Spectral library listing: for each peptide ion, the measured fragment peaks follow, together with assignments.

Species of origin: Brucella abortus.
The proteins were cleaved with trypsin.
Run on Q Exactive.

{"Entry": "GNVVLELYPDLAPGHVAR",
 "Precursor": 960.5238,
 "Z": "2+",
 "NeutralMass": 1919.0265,
 "x": [172.072,175.119,213.161,243.138,271.140,325.188,339.203,342.207,353.181,356.226,370.209,384.227,438.275,455.295,466.267,483.291,496.243,513.266,567.315,584.335,595.312,601.331,612.337,619.338,626.350,636.359,680.398,707.398,725.416,730.370,820.471,821.489,888.474,935.509,1032.561,1195.626,1245.715,1308.715,1419.674,1437.749,1550.844,1649.919],
 "rel": [17,2,2,2,27,3,2,3,2,6,12,3,2,2,3,2,2,2,2,2,6,2,9,3,2,18,2,7,6,2,30,11,2,2,100,42,2,20,2,19,14,2],
 "ion": ["b2","y1","internal VL","","b3","","internal LAPG","","b4-NH3","","b4","","","","b5-NH3","b5","","","","","b6-NH3","","b6","y6-NH3","","y6","","y7","b7","","y8","","b8","y9","y10","y11","","y12","","y13","y14","y15"]}
Confidence in the match: 0.99

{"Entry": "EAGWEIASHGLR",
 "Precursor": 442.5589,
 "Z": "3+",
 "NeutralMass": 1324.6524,
 "x": [120.082,122.071,129.103,130.072,132.081,143.119,147.113,149.045,155.082,157.134,159.091,167.061,169.133,170.061,171.113,173.092,175.119,183.077,187.087,195.088,197.128,211.844,215.140,216.118,221.085,233.165,234.145,239.096,241.646,244.109,268.165,284.198,285.120,285.663,299.062,311.676,320.681,345.225,347.227,355.070,371.241,377.222,385.254,392.751,398.184,426.178,432.740,438.272,446.299,482.284,486.266,562.283,569.319,599.357,600.353,630.418,640.353,687.442,688.412,712.434,753.436,783.470,784.490,882.476],
 "rel": [11,3,5,11,17,18,5,17,25,3,43,24,5,4,10,15,20,16,14,13,13,6,26,27,31,9,9,100,15,31,4,3,15,5,27,3,19,25,4,14,31,13,3,60,22,9,24,9,3,14,12,4,27,16,8,5,48,25,12,15,15,4,19,13],
 "ion": ["","","","","","","","","","","W immonium","","","","","a2","y1","b2-H2O","","","","","","","","","","","y4²⁺","","","","","","","y6-H2O²⁺","y6²⁺","y3","","","","y7²⁺","","","","b4-H2O","y8-H2O²⁺","","","y4","","","y5","","","","y6","","","","y7","","","y8"]}
Confidence in the match: 0.99

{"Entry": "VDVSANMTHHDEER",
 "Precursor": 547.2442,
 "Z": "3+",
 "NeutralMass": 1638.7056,
 "x": [129.103,130.087,136.065,143.119,152.058,159.077,163.304,169.098,171.122,175.120,187.112,215.108,218.151,247.110,273.121,304.163,411.684,417.195,433.203,462.204,487.215,527.732,530.279,538.769,584.749,607.287,620.268,646.267,654.774,655.276,663.778,685.291,686.303,704.323,713.322,752.355,762.320,770.831,822.351,923.410,1054.448,1168.489,1326.552],
 "rel": [8,12,45,10,15,7,7,56,17,54,92,93,8,14,11,40,10,8,44,9,33,9,9,29,32,8,32,8,12,28,100,74,13,10,41,26,12,43,83,55,14,15,9],
 "ion": ["","","","","","internal SA","","","","y1","a2","b2","","","internal SAN","y2","y6²⁺","","y3","y7²⁺","","y8²⁺","","","y9²⁺","","y10²⁺","","y11-H2O²⁺","y11-NH3²⁺","y11²⁺","y5","","y12-H2O²⁺","y12²⁺","","y13-NH3²⁺","y13²⁺","y6","y7","y8","y9","y11"]}
Confidence in the match: 0.99